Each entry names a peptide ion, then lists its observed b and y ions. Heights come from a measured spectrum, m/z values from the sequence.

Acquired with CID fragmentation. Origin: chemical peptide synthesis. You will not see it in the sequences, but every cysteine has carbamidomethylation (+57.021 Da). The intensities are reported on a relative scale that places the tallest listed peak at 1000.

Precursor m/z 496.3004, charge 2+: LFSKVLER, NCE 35
175.119 <100> (y1)
261.160 <180> (b2)
304.162 <70> (y2)
322.708 <50> (y5^2)
344.723 <10> (b6^2)
348.192 <90> (b3)
366.224 <560> (y6^2)
417.246 <360> (y3)
439.758 <590> (y7^2)
476.287 <60> (b4)
516.314 <600> (y4)
575.355 <110> (b5)
644.409 <220> (y5)
688.439 <30> (b6)
731.441 <1000> (y6)
817.482 <90> (b7)
878.509 <40> (y7)

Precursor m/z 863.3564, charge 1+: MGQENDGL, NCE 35
317.128 <40> (b3)
418.193 <50> (y4)
446.170 <170> (b4)
547.236 <100> (y5)
560.213 <200> (b5)
675.240 <1000> (b6)
732.316 <230> (y7)

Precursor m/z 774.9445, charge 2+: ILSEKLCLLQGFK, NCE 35
227.175 <44> (b2)
294.181 <44> (y2)
314.207 <44> (b3)
351.203 <147> (y3)
422.733 <44> (b7^2)
443.250 <59> (b4)
479.261 <118> (y4)
489.776 <15> (y8^2)
535.818 <29> (b9^2)
553.823 <147> (y9^2)
571.345 <103> (b5)
592.345 <162> (y5)
599.847 <15> (b10^2)
618.344 <103> (y10^2)
628.358 <88> (b11^2)
661.860 <1000> (y11^2)
684.429 <221> (b6)
701.892 <74> (b12^2)
705.429 <162> (y6)
718.403 <309> (y12^2)
844.460 <88> (b7)
865.460 <441> (y7)
957.544 <103> (b8)
978.544 <588> (y8)
1070.628 <118> (b9)
1106.639 <191> (y9)
1198.686 <147> (b10)
1235.682 <59> (y10)
1255.708 <59> (b11)
1322.714 <191> (y11)
1402.776 <74> (b12)

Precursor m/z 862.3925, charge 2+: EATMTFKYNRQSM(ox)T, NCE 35
302.135 <71> (b3)
354.133 <47> (y3)
405.197 <24> (b7^2)
458.203 <12> (y7^2)
482.192 <24> (y4)
486.728 <24> (b8^2)
522.251 <47> (y8^2)
534.223 <71> (b5)
543.750 <24> (b9^2)
595.785 <82> (y9^2)
621.800 <24> (b10^2)
638.293 <188> (y5)
646.309 <329> (y10^2)
681.291 <106> (b6)
685.830 <82> (b11^2)
711.829 <353> (y11^2)
729.346 <165> (b12^2)
752.336 <424> (y6)
762.353 <553> (y12^2)
797.871 <353> (y13^2)
802.863 <412> (b13^2)
809.386 <118> (b7)
915.399 <1000> (y7)
972.450 <188> (b8)
1043.494 <600> (y8)
1086.492 <71> (b9)
1190.562 <365> (y9)
1242.594 <129> (b10)
1291.610 <235> (y10)
1370.652 <71> (b11)
1422.650 <47> (y11)
1457.684 <24> (b12)

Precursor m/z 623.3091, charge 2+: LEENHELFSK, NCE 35
234.145 <333> (y2)
243.134 <333> (b2)
372.177 <128> (b3)
381.213 <564> (y3)
437.725 <179> (y7^2)
486.219 <77> (b4)
494.297 <551> (y4)
502.246 <974> (y8^2)
550.256 <26> (b9^2)
566.767 <654> (y9^2)
752.321 <461> (b6)
760.399 <461> (y6)
865.405 <551> (b7)
874.442 <654> (y7)
1003.484 <1000> (y8)
1012.473 <654> (b8)
1099.505 <282> (b9)
1132.527 <77> (y9)

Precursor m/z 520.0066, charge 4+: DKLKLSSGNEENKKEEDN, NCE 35
243.158 <45> (b4^2)
244.129 <91> (b2)
299.700 <91> (b5^2)
343.216 <45> (b6^2)
357.213 <114> (b3)
358.193 <23> (b10^3)
381.685 <45> (y6^2)
438.707 <500> (y7^2)
464.867 <91> (y12^3)
472.264 <68> (b9^2)
485.308 <205> (b4)
493.878 <159> (y13^3)
503.228 <227> (y8^2)
531.573 <23> (y14^3)
536.785 <205> (b10^2)
567.749 <159> (y9^2)
574.271 <182> (y15^3)
598.392 <114> (b5)
601.307 <250> (b11^2)
610.646 <318> (b16^3)
611.966 <1000> (y16^3)
624.771 <68> (y10^2)
634.268 <114> (y5)
648.988 <659> (b17^3)
653.281 <227> (y11^2)
654.664 <205> (y17^3)
658.328 <91> (b12^2)
685.424 <23> (b6)
696.797 <455> (y12^2)
722.376 <45> (b13^2)
740.313 <568> (y13^2)
762.363 <45> (y6)
786.423 <23> (b14^2)
796.855 <386> (y14^2)
829.478 <23> (b8)
860.903 <45> (y15^2)
876.406 <45> (y7)

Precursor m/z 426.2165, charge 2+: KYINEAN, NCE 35
133.061 <226> (y1)
204.098 <65> (y2)
292.166 <43> (b2)
324.671 <11> (b5^2)
333.140 <108> (y3)
360.190 <108> (b6^2)
405.250 <376> (b3)
447.183 <269> (y4)
519.293 <65> (b4)
560.267 <54> (y5)
648.335 <172> (b5)
719.372 <1000> (b6)